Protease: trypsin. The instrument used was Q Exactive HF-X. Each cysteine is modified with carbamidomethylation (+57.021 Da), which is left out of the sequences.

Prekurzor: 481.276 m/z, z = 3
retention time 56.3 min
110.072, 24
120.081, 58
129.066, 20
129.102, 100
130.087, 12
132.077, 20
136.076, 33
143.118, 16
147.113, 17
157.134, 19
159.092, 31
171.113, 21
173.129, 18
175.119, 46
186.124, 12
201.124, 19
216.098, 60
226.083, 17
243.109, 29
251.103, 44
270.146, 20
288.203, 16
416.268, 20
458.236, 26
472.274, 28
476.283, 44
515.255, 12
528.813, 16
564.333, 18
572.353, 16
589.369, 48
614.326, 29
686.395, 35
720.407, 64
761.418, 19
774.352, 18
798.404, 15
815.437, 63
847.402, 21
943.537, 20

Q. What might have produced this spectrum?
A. TNVALKENGVQLR
Confidence: almost certain

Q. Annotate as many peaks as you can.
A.
175.119  y1
216.098  b2
288.203  y2
416.268  y3
472.274  y8²⁺
528.813  y9²⁺
564.333  y10²⁺
572.353  y5
686.395  y6
798.404  y7-NH3
815.437  y7
943.537  y8

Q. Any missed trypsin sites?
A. 1 skipped, after K6.

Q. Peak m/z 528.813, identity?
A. The peak at m/z 528.813 is the ion y9²⁺, which here means the last 9 residues (LKENGVQLR), charge 2+.